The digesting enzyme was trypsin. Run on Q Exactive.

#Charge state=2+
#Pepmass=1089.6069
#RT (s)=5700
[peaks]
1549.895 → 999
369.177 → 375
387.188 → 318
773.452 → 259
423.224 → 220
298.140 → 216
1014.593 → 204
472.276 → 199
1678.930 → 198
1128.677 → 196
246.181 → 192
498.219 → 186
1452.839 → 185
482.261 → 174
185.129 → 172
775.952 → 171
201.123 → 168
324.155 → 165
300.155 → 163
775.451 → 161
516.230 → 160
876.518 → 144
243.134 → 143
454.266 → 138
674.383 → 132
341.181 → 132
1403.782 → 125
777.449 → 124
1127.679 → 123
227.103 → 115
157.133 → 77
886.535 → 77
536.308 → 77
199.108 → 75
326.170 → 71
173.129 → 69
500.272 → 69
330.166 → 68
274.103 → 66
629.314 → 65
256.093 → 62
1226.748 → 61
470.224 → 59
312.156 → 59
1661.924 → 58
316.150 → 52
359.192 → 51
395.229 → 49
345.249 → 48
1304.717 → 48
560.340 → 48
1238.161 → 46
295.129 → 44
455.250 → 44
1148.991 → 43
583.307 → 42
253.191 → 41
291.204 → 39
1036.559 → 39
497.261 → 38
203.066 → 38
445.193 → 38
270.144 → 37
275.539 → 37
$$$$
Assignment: LADSIEPPEVLQIVNSQVVK
Probability correct: 0.99
Elemental formula: C97H164N24O32 | Mass error: +2.2 ppm | Explained intensity: 78% | Backbone bonds with an ion: 15 of 19 | Observed mass: 2177.199 Da | Stretches of unproven order: L1-A2, P8-E9, S16-Q17, V19-K20
Annotated peaks:
157.13  a2
173.13  SI-CO internal
185.13  b2
199.11  EP-CO internal
201.12  SI internal
203.07  DS internal
227.10  EP internal
243.13  IE internal
246.18  y2
256.09  ADS-H2O internal
274.10  ADS internal
298.14  DSI-H2O internal
300.16  b3
312.16  SIE-H2O internal
316.15  DSI internal
324.16  EPP internal
326.17  PEV internal
330.17  SIE internal
345.25  y3
359.19  a4
369.18  b4-H2O
387.19  b4
423.22  PPEV internal
445.19  DSIE internal
472.28  a5
482.26  b5-H2O
500.27  b5
536.31  PPEVL internal
560.34  y5
629.31  b6
674.38  y6
773.45  y7
775.45  y14^2+
775.95  y14^2+ isotope
886.54  y8
1014.59  y9
1127.68  y10
1226.75  y11
1452.84  y13
1549.90  y14
1661.92  y15-NH3
1678.93  y15